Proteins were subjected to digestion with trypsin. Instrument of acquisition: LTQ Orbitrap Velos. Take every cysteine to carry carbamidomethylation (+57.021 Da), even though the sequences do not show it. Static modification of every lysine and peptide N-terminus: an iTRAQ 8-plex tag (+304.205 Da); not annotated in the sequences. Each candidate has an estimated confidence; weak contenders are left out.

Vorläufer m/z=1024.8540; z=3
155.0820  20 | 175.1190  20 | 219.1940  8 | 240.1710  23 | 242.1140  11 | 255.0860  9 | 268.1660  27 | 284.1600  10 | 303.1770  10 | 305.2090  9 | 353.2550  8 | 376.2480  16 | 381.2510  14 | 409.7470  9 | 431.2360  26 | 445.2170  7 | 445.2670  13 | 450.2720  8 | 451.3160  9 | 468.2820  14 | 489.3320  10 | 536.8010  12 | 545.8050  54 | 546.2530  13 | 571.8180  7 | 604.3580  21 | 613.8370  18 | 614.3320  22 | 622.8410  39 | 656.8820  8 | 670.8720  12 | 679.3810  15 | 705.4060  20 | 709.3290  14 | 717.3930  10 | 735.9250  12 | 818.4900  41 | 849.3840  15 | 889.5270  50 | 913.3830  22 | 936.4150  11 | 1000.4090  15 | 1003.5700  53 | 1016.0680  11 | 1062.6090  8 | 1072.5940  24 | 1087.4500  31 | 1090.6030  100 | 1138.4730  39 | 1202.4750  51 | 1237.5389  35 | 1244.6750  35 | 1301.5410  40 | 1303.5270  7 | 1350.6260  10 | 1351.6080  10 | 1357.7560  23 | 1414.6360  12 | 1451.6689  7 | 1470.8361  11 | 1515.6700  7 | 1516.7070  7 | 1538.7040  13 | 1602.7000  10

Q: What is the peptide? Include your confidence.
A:
#1 ALDTLANSPGLLSTLVDSSGM[+15.9949]YDQQR (0.99)

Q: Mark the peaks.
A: 155.0820: internal PG, 175.1190: y1, 242.1140: internal SPG, 268.1660: internal PGL, 303.1770: y2, 305.2090: whole tag, 376.2480: b1, 381.2510: internal PGLL, 431.2360: y3, 468.2820: internal PGLLS, 489.3320: b2, 604.3580: b3, 705.4060: b4, 709.3290: y5, 818.4900: b5, 849.3840: y15-H2O²⁺, 889.5270: b6, 913.3830: y7, 936.4150: y8-CH4SO, 1000.4090: y8, 1003.5700: b7, 1062.6090: a8, 1072.5940: b8-H2O, 1087.4500: y9, 1090.6030: b8, 1138.4730: y10-CH4SO, 1202.4750: y10, 1237.5389: y11-CH4SO, 1244.6750: b10, 1301.5410: y11, 1350.6260: y12-CH4SO, 1357.7560: b11, 1414.6360: y12, 1451.6689: y13-CH4SO, 1470.8361: b12, 1515.6700: y13, 1538.7040: y14-CH4SO, 1602.7000: y14

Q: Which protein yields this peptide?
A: Uncharacterized protein (PHATRDRAFT_34096, B7FUQ4), residues 554 to 579.